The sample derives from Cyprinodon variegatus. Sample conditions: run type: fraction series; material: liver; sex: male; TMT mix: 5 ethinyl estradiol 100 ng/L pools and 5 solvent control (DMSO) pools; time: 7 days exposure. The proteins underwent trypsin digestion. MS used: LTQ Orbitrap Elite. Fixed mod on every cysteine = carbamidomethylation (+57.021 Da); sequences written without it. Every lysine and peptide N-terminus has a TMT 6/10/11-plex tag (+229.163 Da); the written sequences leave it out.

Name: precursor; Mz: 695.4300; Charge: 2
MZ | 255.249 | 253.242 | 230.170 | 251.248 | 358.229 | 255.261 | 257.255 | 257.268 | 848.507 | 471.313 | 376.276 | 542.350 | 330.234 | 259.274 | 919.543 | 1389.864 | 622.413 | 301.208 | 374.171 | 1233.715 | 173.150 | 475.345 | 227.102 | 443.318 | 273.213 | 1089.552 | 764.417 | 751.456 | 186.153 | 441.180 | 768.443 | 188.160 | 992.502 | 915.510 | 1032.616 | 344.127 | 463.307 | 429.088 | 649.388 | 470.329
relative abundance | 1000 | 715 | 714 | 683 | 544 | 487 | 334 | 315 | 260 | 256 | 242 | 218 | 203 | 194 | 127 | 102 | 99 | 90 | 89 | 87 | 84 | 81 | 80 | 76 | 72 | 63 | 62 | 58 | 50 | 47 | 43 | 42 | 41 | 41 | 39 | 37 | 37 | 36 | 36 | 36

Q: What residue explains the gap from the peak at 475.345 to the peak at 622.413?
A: The gap is 147.068, which matches phenylalanine (F), residue mass 147.068.

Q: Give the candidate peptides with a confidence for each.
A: QIAPEFVK, 0.99

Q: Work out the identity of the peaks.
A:
m/z 376.276: y1
m/z 475.345: y2
m/z 622.413: y3
m/z 751.456: y4
m/z 848.507: y5
m/z 919.543: y6
m/z 358.229: b1
m/z 471.313: b2
m/z 542.350: b3
m/z 768.443: b5
m/z 915.510: b6
m/z 330.234: a1
m/z 443.318: a2
m/z 374.171: internal-PEF
m/z 230.170: tag ion

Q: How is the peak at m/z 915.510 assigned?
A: The peak at m/z 915.510 is b6: the first 6 residues (QIAPEF), charge 1+.

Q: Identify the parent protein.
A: Thioredoxin (A0A3Q2D297), residues 37 to 44 (shared; other genes: 2).

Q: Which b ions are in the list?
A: b1, b2, b3, b5 and b6.